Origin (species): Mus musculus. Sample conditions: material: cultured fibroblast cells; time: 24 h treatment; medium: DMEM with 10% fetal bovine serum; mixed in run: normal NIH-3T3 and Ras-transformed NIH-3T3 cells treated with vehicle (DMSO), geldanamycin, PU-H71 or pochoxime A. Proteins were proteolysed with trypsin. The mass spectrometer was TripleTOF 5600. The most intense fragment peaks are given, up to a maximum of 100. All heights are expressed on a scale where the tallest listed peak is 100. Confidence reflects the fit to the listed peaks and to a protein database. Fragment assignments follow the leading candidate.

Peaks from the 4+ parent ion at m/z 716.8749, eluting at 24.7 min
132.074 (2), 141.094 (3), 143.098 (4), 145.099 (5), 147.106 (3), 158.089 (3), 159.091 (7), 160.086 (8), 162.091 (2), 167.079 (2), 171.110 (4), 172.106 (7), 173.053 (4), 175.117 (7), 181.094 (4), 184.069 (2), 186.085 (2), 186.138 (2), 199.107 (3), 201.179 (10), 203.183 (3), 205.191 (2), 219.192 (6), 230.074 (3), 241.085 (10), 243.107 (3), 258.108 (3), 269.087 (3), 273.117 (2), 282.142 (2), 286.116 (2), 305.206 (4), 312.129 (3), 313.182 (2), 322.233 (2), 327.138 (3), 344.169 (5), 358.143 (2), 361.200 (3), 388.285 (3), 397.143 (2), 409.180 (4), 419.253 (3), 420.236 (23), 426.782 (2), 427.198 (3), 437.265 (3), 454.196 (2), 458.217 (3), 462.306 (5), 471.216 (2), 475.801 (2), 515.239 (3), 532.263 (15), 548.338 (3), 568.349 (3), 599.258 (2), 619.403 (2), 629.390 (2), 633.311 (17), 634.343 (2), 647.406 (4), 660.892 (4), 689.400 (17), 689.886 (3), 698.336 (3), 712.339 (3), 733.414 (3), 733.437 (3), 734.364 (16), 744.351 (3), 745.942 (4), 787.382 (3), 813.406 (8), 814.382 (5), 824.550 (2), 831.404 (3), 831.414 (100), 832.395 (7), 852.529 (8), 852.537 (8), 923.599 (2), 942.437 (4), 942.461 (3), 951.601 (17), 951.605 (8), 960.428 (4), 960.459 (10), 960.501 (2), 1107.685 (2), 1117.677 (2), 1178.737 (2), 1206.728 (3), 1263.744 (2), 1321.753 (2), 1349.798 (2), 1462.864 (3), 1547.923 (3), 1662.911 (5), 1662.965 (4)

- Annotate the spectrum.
  175.117  y1 +R
361.200  y2 +W
532.263  y4 +GN
633.311  y5 +T
734.364  y6 +T
831.414  y7 +P
960.459  y8 +E
744.351  y14 2+
420.236  b1 +(+304.21)-D
852.537  b2 +K(+304.21)
951.605  b3 +V
568.349  b5 2+ +PS
1206.728  b6 +A
1263.744  b7 +G
660.892  b8 2+ +G
689.400  b9 2+ +G
745.942  b10 2+ +I
1547.923  b11 +G
1662.911  b12 +D
344.169  y2-NH3
458.217  y3-NH3
515.239  y4-NH3
813.406  y7-H2O
814.382  y7-NH3
942.437  y8-H2O
1117.677  b5-H2O
824.550  a2
923.599  a3
1178.737  a6
173.053  internal-GD
186.085  internal-GQ
199.107  internal-PT
243.107  internal-GGQ
258.108  internal-QE
273.117  internal-TGN
471.216  internal-PTTGN
159.091  Imm-W

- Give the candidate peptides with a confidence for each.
  (+304.21)-DK(+304.21)VPSAGGGIGDGGQEPTTGNWR (99%)

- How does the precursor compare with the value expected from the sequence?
  The theoretical m/z is 716.8741, which gives an error of +1.1 ppm.

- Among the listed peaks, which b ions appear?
  b1, b2, b3, b5, b6, b7, b8, b9, b10, b11 and b12.

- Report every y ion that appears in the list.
  y1, y2, y4, y5, y6, y7, y8 and y14.